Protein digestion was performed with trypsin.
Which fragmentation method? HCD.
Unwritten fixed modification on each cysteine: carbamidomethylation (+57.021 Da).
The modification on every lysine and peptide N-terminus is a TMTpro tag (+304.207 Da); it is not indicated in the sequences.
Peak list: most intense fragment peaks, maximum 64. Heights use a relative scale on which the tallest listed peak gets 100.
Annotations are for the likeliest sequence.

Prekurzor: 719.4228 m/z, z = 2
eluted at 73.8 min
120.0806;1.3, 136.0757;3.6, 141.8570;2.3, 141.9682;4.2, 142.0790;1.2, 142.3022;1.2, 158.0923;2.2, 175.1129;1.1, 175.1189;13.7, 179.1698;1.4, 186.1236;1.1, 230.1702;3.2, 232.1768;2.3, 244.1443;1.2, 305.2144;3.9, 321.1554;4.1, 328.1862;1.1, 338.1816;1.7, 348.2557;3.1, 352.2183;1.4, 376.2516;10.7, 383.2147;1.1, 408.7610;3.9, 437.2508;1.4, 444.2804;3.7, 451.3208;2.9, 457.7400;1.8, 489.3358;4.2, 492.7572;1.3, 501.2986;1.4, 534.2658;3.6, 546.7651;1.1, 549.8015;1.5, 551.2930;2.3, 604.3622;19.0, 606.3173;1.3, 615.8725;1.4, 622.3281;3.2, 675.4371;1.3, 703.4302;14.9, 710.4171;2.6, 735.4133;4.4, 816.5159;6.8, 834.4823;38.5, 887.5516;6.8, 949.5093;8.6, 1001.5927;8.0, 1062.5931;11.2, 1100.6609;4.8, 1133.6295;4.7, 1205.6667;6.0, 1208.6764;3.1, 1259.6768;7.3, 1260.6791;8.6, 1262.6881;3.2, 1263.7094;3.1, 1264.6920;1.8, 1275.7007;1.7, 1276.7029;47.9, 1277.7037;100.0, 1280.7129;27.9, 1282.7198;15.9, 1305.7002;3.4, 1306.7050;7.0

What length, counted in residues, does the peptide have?
10 amino acid residues.

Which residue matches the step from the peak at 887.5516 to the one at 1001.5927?
The gap comes to 114.0411. The residue that fits is asparagine (N), residue mass 114.0429.

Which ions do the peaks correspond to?
834.48 → y7
604.36 → b3
703.43 → b4
175.12 → y1
1062.59 → y9
376.25 → b1
949.51 → y8
1001.59 → b7
816.52 → b5
887.55 → b6
1100.66 → b8
735.41 → y6
489.34 → b2
321.16 → y2-NH3
305.21 → intact tag
534.27 → y4-NH3
136.08 → imm. Y
622.33 → y5
348.26 → a1
710.42 → prec-H2O^2+
551.29 → y4
158.09 → y1-NH3
338.18 → y2
437.25 → y3
675.44 → a4
328.19 → internal LDV

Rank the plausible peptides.
ALDVLANVYR (confidence 99%)

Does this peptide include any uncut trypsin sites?
None were missed.

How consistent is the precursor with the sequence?
The expected m/z is 719.4229, making the error -0.1 ppm.